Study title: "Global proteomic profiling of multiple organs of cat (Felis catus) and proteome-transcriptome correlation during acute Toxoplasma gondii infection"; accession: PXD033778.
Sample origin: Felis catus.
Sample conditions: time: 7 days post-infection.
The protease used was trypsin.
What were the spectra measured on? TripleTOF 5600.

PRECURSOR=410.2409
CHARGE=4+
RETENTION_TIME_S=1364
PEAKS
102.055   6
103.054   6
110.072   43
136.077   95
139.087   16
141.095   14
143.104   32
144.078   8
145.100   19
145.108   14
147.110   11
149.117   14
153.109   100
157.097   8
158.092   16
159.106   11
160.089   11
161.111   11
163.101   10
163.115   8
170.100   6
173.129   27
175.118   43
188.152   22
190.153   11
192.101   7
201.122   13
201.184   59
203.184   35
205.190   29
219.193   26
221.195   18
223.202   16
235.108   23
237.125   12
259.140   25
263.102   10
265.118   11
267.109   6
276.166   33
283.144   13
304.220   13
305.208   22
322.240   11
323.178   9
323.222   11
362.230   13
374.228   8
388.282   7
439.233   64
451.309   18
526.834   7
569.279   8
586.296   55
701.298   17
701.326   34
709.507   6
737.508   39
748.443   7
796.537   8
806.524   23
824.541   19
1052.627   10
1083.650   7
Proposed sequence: [iTRAQ8plex]-K[iTRAQ8plex]SLDFYTR (confident, 99%)
PTMs: an iTRAQ 8-plex tag on the N-terminus and an iTRAQ 8-plex tag on K1
Formula: C61[13C]14H120N18[15N]2O20
Calculated monoisotopic mass: 1636.9398 Da
Precursor error: -3.2 ppm
Intensity explained: 36%
Cleavages seen: 7 of 7
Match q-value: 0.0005
Residues the ladder does not order: none
Fragment ions:
y1	175.118
y2	276.166
y3	439.233
y4	586.296
y5	701.326
b1	737.508
b2	824.541
b4^2	526.834
y1-NH3	158.092
y2-NH3	259.140
y4-NH3	569.279
b2-H2O	806.524
a1	709.507
a2	796.537
Y immonium	136.077